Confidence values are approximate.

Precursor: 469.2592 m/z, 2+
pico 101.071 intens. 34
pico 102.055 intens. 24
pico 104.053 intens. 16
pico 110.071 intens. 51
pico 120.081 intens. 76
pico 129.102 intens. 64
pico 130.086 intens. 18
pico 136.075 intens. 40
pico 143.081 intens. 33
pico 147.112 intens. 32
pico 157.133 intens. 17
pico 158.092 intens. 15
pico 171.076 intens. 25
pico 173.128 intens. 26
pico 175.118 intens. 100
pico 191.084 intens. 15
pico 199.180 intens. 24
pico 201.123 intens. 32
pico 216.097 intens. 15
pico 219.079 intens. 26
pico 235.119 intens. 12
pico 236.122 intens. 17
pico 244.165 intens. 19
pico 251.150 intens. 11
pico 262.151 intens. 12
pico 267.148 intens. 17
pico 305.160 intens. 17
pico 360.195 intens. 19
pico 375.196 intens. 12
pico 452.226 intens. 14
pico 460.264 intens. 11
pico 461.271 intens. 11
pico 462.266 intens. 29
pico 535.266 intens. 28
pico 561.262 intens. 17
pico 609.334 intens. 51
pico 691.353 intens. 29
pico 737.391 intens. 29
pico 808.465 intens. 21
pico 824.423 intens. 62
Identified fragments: 101.07 (immonium Q), 120.08 (immonium F), 158.09 (y1-NH3), 173.13 (a2), 175.12 (y1), 201.12 (b2), 216.10 (int. SQ), 262.15 (y2), 360.20 (y6-H2O++), 462.27 (y4), 609.33 (y5), 737.39 (y6), 824.42 (y7)
Peptide candidates:
- ISQFTVSR	99%
Modified residues: none
Formula: C41H68N12O13
Calculated monoisotopic mass: 936.5029 Da
Bond coverage: 6 of 7
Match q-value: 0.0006
Protein match: MAM and LDL-receptor class A domain-containing protein 2-like (LOC116297172, A0A6P8I808)
Position in protein: 3720-3727
Neutral mass: 936.504 Da

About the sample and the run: The sample analysed here came from Actinia fragacea. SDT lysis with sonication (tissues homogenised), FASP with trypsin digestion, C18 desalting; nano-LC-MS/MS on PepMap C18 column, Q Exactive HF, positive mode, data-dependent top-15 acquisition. Conditions of this sample: material: nematocysts; extract: SDT buffer protein extract, trypsin digest. The proteins were cleaved with trypsin. Analysis was carried out on Q Exactive HF.